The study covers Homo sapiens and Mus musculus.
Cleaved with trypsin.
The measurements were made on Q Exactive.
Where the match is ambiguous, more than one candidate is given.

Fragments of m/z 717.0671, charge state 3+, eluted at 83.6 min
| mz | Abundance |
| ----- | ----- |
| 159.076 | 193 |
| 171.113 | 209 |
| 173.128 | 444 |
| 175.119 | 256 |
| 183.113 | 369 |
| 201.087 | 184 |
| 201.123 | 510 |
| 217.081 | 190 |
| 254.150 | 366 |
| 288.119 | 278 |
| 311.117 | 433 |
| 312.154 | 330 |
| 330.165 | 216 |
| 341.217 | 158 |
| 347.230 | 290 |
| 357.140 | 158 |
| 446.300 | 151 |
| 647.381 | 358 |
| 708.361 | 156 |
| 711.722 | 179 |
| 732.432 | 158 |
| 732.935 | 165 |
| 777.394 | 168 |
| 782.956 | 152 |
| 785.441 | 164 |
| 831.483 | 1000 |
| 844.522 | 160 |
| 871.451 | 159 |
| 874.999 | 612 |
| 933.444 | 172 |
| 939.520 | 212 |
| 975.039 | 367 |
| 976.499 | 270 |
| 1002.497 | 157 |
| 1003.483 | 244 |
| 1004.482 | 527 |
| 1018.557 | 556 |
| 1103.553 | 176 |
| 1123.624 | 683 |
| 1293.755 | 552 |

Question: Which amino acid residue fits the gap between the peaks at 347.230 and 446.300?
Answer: A gap of 99.070 fits valine (V), residue mass 99.068.

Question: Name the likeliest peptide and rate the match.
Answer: ISAESPTGLPSHKGELVVSLK, probability 99%

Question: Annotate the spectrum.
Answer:
- 347.230: y(3)
- 446.300: y(4)
- 844.522: y(8)
- 1293.755: y(12)
- 647.381: y(12)++
- 732.432: y(14)++
- 782.956: y(15)++
- 831.483: y(16)++
- 874.999: y(17)++
- 939.520: y(18)++
- 975.039: y(19)++
- 1018.557: y(20)++
- 201.123: b(2)
- 183.113: b(2)-H2O
- 254.150: b(3)-H2O
- 173.128: a(2)
- 159.076: internal SA
- 171.113: internal GL
- 201.087: internal AE
- 217.081: internal ES
- 288.119: internal SAE
- 732.935: y(14)++ 13C